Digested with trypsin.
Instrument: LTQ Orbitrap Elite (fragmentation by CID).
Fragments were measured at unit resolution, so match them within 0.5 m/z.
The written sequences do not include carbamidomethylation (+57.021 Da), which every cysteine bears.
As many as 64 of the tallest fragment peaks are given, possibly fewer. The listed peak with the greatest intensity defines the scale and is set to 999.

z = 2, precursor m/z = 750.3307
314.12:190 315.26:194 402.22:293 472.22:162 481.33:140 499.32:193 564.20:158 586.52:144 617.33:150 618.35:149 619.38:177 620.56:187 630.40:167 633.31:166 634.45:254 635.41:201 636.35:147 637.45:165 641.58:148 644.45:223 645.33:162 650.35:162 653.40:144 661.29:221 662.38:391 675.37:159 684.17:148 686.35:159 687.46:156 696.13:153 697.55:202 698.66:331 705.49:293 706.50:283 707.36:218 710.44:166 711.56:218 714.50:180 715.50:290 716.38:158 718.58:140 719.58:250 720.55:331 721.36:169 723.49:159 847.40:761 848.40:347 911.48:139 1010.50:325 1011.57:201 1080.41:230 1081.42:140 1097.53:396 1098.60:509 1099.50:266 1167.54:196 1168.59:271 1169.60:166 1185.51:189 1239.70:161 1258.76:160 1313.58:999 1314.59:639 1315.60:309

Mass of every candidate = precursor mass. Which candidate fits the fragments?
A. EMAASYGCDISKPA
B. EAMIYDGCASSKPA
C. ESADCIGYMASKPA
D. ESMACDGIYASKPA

A fits best.

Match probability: 0.99
Peak annotations: 314.12 -> b3-H2O; 315.26 -> y3; 402.22 -> y4; 472.22 -> b5-H2O; 620.56 -> y12²⁺; 630.40 -> y6; 653.40 -> b6; 710.44 -> b7; 847.40 -> y8; 848.40 -> y8 iso1; 1010.50 -> y9; 1011.57 -> y9 iso1; 1080.41 -> b10-H2O; 1081.42 -> b10-H2O iso1; 1097.53 -> y10; 1098.60 -> b10; 1099.50 -> b10 iso1; 1167.54 -> b11-H2O; 1168.59 -> y11; 1169.60 -> y11 iso1; 1185.51 -> b11; 1239.70 -> y12; 1313.58 -> b12; 1314.59 -> b12 iso1